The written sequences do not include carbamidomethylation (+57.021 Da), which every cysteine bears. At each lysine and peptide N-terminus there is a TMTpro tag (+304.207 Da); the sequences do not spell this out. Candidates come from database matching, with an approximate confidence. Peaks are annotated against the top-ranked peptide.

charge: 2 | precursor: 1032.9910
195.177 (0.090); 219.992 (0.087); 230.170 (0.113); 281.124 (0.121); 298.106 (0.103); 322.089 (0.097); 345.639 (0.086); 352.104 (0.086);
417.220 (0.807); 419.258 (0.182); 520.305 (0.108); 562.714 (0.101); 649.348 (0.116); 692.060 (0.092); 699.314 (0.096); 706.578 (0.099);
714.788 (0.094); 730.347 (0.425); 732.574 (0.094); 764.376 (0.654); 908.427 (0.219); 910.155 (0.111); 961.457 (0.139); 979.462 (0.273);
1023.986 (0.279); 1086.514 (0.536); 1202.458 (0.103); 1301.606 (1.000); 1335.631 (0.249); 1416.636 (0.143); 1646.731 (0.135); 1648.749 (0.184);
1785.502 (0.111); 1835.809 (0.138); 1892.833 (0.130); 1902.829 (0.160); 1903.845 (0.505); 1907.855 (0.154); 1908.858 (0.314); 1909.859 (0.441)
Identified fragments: y13+ 1301.606, y3+ 417.220, b4+ 764.376, y10+ 1086.514, y6+ 730.347, prec-H2O++ 1023.986, b7+ 979.462, b11+ 1335.631, b6+ 908.427, b14+ 1648.749, b1+ 419.258, y14+ 1416.636, b7-H2O+ 961.457, y16+ 1646.731, b3+ 649.348, b2+ 520.305
Suggested sequence: NTEN(+0.98)GSAPSTAPTDQNR
Conf.: high
PTMs: deamidation on N4
Calculated mass: 2063.9680 Da
Precursor error: -0.3 ppm
Matched intensity: 61%
Cleavages seen: 8 of 16
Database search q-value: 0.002
Protein match: E3 ubiquitin-protein ligase RNF126 (Rnf126, Q91YL2)
Protein positions: 46-62
Species: Mus musculus
Order not fixed by the main ion series: G5-S6, P8-A11, P12-D14, Q15-R17

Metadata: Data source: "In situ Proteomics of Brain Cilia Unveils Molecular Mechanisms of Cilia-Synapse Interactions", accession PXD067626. The sample analysed here came from Mus musculus. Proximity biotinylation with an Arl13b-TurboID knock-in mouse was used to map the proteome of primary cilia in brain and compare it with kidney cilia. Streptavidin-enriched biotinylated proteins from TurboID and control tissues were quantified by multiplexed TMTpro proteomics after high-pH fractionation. Sample conditions: extract: streptavidin-enriched biotinylated proteins; fraction: fraction 1. The protein sample was treated with trypsin for digestion. Fragmented using HCD.